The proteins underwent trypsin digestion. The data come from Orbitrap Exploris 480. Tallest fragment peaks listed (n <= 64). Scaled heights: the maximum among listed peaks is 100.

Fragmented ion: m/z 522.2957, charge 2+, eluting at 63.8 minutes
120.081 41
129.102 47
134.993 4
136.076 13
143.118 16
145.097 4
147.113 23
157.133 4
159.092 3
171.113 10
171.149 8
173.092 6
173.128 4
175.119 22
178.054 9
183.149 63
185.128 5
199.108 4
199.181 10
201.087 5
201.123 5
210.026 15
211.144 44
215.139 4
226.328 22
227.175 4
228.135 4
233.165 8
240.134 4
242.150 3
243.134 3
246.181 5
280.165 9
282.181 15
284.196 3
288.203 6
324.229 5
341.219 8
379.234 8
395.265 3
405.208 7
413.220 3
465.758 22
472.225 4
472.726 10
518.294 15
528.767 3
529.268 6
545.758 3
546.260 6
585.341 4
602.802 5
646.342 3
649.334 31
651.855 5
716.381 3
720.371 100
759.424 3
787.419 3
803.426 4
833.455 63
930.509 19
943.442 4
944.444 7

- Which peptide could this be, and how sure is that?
  LPLAMLTER, probability 90%

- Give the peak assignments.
  720.371 y6+, 833.455 y7+, 183.149 a2+, 211.144 b2+, 649.334 y5+, 465.758 y8++, 175.119 y1+, 930.509 y8+, 282.181 internal PLA, 518.294 y4+, 405.208 y3+, 324.229 b3+, 185.128 internal LA, 215.139 internal LT, 157.133 internal LA-CO, 395.265 b4+, 413.220 internal PLAM

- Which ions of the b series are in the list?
  b2, b3 and b4.

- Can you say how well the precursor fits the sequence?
  The error is -7.3 ppm, given a calculated m/z of 522.2995.